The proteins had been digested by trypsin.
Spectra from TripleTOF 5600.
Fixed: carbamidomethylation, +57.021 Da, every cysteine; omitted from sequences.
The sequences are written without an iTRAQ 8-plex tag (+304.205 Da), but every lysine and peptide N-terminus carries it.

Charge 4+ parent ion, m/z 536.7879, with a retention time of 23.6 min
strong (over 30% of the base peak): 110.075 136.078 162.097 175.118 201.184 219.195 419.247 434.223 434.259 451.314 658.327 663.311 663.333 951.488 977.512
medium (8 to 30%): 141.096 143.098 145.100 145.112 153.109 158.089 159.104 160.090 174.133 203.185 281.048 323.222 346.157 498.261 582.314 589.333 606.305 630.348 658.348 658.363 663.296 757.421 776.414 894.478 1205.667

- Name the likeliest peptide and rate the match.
  ESHVHTPLYLGATAGMR (90%)

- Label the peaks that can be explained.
  110.075 (immonium H), 136.078 (immonium Y), 175.118 (y(1)), 346.157 (y(3)-NH3), 434.223 (y(4)), 434.259 (b(1)), 498.261 (b(6) 2+), 606.305 (y(6)), 630.348 (a(3)), 658.348 (b(3)), 663.333 (y(7)), 757.421 (b(4)), 776.414 (y(8)), 894.478 (b(5)), 977.512 (b(6)-H2O), 1205.667 (b(8))

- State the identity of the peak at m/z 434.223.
  mz=434.223; ion=y(4); description=the last 4 residues (AGMR), charge 1+

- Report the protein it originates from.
  Ectonucleoside triphosphate diphosphohydrolase 2 (ENTPD2, A0ABI7XTG8), residues 110 to 126.